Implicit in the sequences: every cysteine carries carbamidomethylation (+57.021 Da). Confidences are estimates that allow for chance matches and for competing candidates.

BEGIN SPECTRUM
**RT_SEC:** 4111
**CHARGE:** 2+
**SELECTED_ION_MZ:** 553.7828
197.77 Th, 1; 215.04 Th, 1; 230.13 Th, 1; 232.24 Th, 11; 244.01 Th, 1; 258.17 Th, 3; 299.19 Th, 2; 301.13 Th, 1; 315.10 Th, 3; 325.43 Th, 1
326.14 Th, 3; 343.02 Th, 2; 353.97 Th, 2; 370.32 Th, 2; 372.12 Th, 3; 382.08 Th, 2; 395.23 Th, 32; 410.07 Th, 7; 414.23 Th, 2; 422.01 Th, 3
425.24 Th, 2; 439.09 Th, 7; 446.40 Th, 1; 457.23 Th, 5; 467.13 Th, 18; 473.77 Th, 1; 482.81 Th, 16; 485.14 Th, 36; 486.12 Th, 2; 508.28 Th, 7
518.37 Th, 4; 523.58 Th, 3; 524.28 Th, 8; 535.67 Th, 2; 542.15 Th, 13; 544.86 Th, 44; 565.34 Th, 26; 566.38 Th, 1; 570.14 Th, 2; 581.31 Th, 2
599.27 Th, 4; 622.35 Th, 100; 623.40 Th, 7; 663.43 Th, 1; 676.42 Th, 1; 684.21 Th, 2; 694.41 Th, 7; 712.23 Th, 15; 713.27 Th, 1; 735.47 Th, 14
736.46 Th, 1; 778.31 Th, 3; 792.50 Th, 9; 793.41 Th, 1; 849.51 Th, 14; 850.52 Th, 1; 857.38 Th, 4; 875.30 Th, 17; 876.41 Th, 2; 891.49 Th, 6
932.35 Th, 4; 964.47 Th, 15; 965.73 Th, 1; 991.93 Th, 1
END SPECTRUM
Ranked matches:
#1 AADGGLGGLYGR | 99%
PTMs: none
Theoretical neutral mass: 1105.5516 Da
Precursor error: -0.5 ppm
Source protein: Major ampullate spidroin 3B variant 1 (MaSp3B1, A0A8X6WL15)
Taxon: Trichonephila clavipes
Observed mass: 1105.551 Da
Fragment matches: y2 at 232.24; y3 at 395.23; y4 at 508.28; y5 at 565.34; y6 at 622.35; y7 at 735.47; y8 at 792.50; y9 at 849.51; y10 at 964.47; y10++ at 482.81; y11++ at 518.37; b3 at 258.17; b4 at 315.10; b5 at 372.12; b6 at 485.14; b7 at 542.15; b8 at 599.27; b9 at 712.23; b10 at 875.30; b11 at 932.35; b6-H2O at 467.13; b7-H2O at 524.28; b8-H2O at 581.31; b9-H2O at 694.41; b10-H2O at 857.38; a6 at 457.23; precursor-H2O++ at 544.86; b6 M+1 at 486.12; y5 M+1 at 566.38; y6 M+1 at 623.40; b9 M+1 at 713.27; y7 M+1 at 736.46; y8 M+1 at 793.41; y9 M+1 at 850.52; b10 M+1 at 876.41

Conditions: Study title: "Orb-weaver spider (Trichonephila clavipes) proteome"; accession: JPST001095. Organism: Trichonephila clavipes. Proteomic characterisation of dragline silk from the orb-weaver spider Trichonephila clavipes. Three silk samples were each injected twice; there are no experimental groups. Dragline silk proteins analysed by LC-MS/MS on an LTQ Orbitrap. Sample conditions: material: dragline silk. enzyme=trypsin. Instrument: LTQ Orbitrap. MS2 resolution: low (0.5 m/z tolerance).